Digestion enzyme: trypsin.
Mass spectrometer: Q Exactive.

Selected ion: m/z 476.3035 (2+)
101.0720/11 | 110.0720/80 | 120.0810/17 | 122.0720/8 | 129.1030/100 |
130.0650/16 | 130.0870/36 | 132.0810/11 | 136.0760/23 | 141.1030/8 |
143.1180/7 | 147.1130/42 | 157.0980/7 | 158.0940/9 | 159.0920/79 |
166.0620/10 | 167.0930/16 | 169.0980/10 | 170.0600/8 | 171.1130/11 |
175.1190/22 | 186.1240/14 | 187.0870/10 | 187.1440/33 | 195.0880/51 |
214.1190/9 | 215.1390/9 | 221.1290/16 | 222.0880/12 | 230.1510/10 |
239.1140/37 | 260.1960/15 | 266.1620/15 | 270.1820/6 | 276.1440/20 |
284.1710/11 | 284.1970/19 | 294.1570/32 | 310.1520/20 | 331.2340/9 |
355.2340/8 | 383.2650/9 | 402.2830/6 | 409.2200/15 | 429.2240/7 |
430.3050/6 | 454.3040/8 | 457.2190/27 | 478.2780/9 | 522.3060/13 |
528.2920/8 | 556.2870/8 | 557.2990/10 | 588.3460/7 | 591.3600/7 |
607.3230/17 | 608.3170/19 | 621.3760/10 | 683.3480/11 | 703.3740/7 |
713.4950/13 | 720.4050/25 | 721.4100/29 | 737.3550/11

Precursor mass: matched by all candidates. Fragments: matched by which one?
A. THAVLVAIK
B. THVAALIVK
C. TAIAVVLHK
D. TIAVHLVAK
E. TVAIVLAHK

Answer A: THAVLVAIK. The counts of b and y ions that match are 10 for A, 4 for B, 2 for C, 4 for D and 2 for E.

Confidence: 0.99
Fragment annotation:
- y_1, 147.1130
- y_2, 260.1960
- y_3, 331.2340
- y_4, 430.3050
- y_7, 713.4950
- b_2, 239.1140
- b_3, 310.1520
- b_4, 409.2200
- b_5, 522.3060
- b_6, 621.3760
- y_1-H2O, 129.1030
- y_1-NH3, 130.0870
- int(AVL), 284.1970
- int(AVLV), 383.2650
- immonium H, 110.0720